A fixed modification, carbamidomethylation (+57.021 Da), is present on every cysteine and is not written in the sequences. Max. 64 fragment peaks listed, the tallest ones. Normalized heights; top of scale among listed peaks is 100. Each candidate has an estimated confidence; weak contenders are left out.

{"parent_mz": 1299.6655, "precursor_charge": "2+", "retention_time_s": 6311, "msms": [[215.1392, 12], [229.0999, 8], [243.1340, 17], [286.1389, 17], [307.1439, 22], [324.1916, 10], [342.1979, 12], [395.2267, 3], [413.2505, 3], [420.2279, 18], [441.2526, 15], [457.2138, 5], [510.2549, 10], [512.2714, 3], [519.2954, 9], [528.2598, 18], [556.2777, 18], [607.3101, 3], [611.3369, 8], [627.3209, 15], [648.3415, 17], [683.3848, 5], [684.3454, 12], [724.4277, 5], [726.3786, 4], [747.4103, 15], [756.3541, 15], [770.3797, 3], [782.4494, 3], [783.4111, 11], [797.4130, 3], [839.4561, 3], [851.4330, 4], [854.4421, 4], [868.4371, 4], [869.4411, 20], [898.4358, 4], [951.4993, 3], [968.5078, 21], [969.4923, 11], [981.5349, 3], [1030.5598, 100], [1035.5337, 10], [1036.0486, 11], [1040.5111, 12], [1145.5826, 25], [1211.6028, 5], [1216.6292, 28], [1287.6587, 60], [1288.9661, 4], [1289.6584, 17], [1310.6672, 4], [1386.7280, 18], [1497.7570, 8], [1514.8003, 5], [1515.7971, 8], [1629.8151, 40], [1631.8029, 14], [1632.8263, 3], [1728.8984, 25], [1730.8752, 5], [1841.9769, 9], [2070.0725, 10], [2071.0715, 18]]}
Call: EIVADPMLVDQVAADPSVVEVICK at M+1 [99%]
PTMs: only the fixed ones
Chemical formula: C113H189N27O38S2
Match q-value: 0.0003
Protein: Ankyrin repeat protein 1 (GL50803_007268, A8B3N5)
Residues whose order the peaks leave open: E1-I2, A4-D5, P6-M7, P16-V18, C23-K24
Peak identities: 215.1392 a2 | 229.0999 int(PM) | 243.1340 b2 | 286.1389 int(VAD) | 307.1439 y2 | 324.1916 b3-H2O | 342.1979 b3 | 395.2267 b4-H2O | 420.2279 y3 | 441.2526 int(PMLV) | 457.2138 int(DPML) | 510.2549 b5-H2O | 512.2714 int(PSVVE) | 519.2954 y4 | 528.2598 b5 | 556.2777 int(PMLVD) | 607.3101 b6-H2O | 611.3369 int(PSVVEV) | 648.3415 y5 | 747.4103 y6 | 756.3541 b7 | 851.4330 b8-H2O | 869.4411 b8 | 968.5078 b9 | 1030.5598 y9 | 1035.5337 y19(2+) | 1145.5826 y10 | 1211.6028 b11 | 1216.6292 y11 | 1287.6587 y12 | 1310.6672 b12 | 1386.7280 y13 | 1497.7570 y14-NH3 | 1514.8003 y14 | 1515.7971 y14 iso1 | 1629.8151 y15 | 1728.8984 y16 | 1841.9769 y17 | 2070.0725 y19 | 2071.0715 y19 iso1

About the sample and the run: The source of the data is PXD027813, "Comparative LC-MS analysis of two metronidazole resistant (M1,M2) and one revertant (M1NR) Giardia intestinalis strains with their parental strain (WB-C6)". The sample was sourced from Giardia lamblia ATCC 50803. Sample conditions: material: trophozoite cells; medium: TYI-S-33; strain: WB-C6; genotype: parental, metronidazole sensitive. Digested with trypsin. Instrument and fragmentation method: Q Exactive Plus, HCD.